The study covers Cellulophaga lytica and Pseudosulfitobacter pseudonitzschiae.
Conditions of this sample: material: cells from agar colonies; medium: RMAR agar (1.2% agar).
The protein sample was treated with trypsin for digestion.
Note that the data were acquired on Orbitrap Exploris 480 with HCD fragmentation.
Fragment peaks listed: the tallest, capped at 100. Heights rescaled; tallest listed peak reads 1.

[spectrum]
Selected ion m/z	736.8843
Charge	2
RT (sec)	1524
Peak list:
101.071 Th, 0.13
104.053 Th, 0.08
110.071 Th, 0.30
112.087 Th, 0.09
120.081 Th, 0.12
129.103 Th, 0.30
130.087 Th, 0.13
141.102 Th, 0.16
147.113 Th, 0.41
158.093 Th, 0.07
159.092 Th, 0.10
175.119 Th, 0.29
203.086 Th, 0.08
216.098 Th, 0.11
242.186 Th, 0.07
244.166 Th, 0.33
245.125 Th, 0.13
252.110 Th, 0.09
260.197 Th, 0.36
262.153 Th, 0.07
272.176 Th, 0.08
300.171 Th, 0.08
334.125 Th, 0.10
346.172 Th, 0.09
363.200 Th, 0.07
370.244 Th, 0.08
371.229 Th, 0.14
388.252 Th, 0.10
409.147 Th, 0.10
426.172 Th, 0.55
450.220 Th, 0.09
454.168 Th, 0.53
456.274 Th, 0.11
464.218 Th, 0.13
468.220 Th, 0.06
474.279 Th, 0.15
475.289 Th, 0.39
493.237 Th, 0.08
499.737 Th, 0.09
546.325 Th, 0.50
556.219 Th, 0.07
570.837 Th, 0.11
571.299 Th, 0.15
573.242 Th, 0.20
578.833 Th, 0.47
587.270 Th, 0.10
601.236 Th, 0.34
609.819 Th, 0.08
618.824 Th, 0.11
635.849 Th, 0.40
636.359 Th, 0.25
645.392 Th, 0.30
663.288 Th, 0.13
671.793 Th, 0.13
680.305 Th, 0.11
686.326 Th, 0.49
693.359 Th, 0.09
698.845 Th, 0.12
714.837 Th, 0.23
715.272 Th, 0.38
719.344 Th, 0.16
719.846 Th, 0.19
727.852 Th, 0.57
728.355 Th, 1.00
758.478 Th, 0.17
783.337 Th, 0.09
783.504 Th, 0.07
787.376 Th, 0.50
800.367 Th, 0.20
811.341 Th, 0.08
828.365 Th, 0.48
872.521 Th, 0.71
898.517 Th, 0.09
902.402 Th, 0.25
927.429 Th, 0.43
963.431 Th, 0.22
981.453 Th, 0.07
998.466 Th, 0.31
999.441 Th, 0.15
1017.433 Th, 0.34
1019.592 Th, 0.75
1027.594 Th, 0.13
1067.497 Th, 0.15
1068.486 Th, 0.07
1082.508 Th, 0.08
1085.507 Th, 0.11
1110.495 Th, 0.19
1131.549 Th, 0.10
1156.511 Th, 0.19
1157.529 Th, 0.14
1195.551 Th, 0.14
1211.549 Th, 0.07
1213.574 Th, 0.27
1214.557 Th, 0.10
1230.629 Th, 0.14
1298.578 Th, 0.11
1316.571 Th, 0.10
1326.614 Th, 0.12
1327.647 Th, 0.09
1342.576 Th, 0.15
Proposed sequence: SDNHFNIVASQLK
ID confidence: probable
Mods: none
Chemical formula: C64H101N19O21
Calculated mass: 1471.7419 Da
Mass error: +8.2 ppm
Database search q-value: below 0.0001
Taxon: Cellulophaga lytica
Annotation: 728.355 p-NH3 2+ | 1019.592 y9 | 872.521 y8 | 426.172 a4 | 454.168 b4 | 546.325 y5 | 828.365 b7 | 578.833 y10 2+ | 927.429 b8 | 147.113 y1 | 635.849 y11 2+ | 475.289 y4 | 715.272 b6 | 260.197 y2 | 601.236 b5 | 998.466 b9 | 645.392 y6 | 129.103 y1-H2O | 110.071 H immonium | 1213.574 b11 | 573.242 a5 | 758.478 y7 | 1067.497 b10-H2O | 1195.551 b11-H2O | 371.229 y3-NH3 | 101.071 Q immonium | 130.087 y1-NH3 | 464.218 b8 2+ | 120.081 F immonium | 216.098 internal SQ | 1085.507 b10 | 388.252 y3 | 499.737 b9 2+ | 252.110 internal NH | 693.359 y12 2+ | 370.244 y3-H2O | 811.341 b7-NH3 | 1068.486 b10-NH3 | 981.453 b9-NH3 | 242.186 y2-H2O
Probable co-eluting peptide: IWRDDNYFTSR, 2+, precursor 736.85. Ions: 175.119 y1 | 262.153 y2 | 300.171 b2 | 363.200 y3 | 456.274 b3 | 571.299 b4 | 686.326 b5 | 787.376 y6 | 800.367 b6 | 902.402 y7 | 963.431 b7 | 1017.433 y8 | 1110.495 b8 | 1211.549 b9 | 1298.578 b10